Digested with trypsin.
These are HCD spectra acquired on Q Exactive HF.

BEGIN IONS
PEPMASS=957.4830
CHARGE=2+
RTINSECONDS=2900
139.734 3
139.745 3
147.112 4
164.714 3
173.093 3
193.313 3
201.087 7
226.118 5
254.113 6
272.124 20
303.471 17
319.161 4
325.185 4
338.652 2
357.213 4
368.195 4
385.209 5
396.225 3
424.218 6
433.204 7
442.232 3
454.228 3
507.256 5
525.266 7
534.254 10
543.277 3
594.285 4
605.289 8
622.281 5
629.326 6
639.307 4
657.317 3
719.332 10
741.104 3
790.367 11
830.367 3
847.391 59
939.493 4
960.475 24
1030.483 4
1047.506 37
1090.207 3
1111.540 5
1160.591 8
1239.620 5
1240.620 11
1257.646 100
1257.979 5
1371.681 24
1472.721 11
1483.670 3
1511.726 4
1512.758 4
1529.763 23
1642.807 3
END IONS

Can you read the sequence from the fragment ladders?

Precursor: m/z 957.4830; charge: 2+; neutral mass: 1912.951 Da.

Reading the y ions from the C-terminus, with water plus a proton (19.018) as the start:
y1 147.112: +128.094 = K
y3 319.161: +172.049 = a gap (could be D + G, in either order)
y4 433.204: +114.043 = N
y5 534.254: +101.050 = T
y6 605.289: +71.035 = A
y7 719.332: +114.043 = N
y8 790.367: +71.035 = A
y9 847.391: +57.024 = G
y10 960.475: +113.084 = L/I
y11 1047.506: +87.031 = S
y12 1160.591: +113.085 = L/I
y13 1257.646: +97.055 = P
y14 1371.681: +114.035 = N
y15 1472.721: +101.040 = T
Remaining mass between the last y ion and MH+: 441.24 = unidentified residues

b series, read from the N-terminus, beginning at a proton (1.007):
b2 201.087: +200.080 = a gap (could be A + E, or C + P, in either order)
b3 272.124: +71.037 = A
b4 385.209: +113.085 = L/I
b5 442.232: +57.023 = G
b6 543.277: +101.045 = T
b7 657.317: +114.040 = N

So far the sequence reads [gap 200.080]ALGTNPLSLGANATN[gap 172.049]K, with masses in place of the unread parts. Any L could be I.

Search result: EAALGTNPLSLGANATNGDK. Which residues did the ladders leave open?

EA accounts for the 200.080 gap (calc. 200.080).
GD accounts for the 172.049 gap (calc. 172.048).
Its calculated mass is 1912.949 Da, and the precursor gives 1912.951.

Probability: 99%
Fragment annotation: 147.112 = y1 | 319.161 = y3 | 433.204 = y4 | 534.254 = y5 | 605.289 = y6 | 719.332 = y7 | 790.367 = y8 | 847.391 = y9 | 960.475 = y10 | 1047.506 = y11 | 1160.591 = y12 | 1257.646 = y13 | 629.326 = y13^2 | 1371.681 = y14 | 1472.721 = y15 | 1529.763 = y16 | 201.087 = b2 | 272.124 = b3 | 385.209 = b4 | 442.232 = b5 | 543.277 = b6 | 657.317 = b7 | 830.367 = y9-NH3 | 1030.483 = y11-NH3 | 1239.620 = y13-H2O | 1240.620 = y13-NH3 | 254.113 = b3-H2O | 424.218 = b5-H2O | 525.266 = b6-H2O | 639.307 = b7-H2O | 173.093 = a2 | 357.213 = a4 | 325.185 = NPL internal